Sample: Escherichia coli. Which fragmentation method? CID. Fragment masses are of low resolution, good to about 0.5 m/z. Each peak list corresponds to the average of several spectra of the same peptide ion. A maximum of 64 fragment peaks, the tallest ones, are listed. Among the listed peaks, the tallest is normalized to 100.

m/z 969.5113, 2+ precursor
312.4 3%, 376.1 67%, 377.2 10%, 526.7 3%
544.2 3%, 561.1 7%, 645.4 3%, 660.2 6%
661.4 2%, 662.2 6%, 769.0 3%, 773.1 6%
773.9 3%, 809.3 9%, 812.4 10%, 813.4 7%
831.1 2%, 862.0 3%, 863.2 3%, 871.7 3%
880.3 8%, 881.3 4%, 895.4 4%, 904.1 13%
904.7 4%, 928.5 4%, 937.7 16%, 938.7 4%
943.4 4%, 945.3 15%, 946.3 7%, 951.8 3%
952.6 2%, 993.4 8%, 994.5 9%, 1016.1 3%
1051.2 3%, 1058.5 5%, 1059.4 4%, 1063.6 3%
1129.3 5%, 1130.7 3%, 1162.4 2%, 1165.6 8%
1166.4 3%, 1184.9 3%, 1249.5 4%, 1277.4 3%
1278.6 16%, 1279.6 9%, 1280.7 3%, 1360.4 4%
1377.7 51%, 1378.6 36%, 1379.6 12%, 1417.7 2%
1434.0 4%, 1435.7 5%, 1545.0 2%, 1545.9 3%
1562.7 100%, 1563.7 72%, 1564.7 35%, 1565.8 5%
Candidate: TNVPHIFAIGDIVGQPM(ox)L
Probability: 0.99
Elemental formula: C88H140N22O25S
Monoisotopic mass: 1937.0081 Da
Identified fragments:
mz,ion
376.1,y_3
377.2,y_3 isotope
544.2,y_5-NH3
561.1,y_5
660.2,y_6
662.2,b_6
809.3,b_7
812.4,y_15 2+
862.0,y_16 2+
880.3,b_8
881.3,b_8 isotope
904.1,b_17 2+
945.3,y_9
946.3,y_9 isotope
993.4,b_9
1058.5,y_10
1059.4,y_10 isotope
1165.6,b_11
1166.4,b_11 isotope
1278.6,b_12
1279.6,b_12 isotope
1377.7,b_13
1378.6,b_13 isotope
1417.7,b_14-NH3
1562.7,b_15
1563.7,b_15 isotope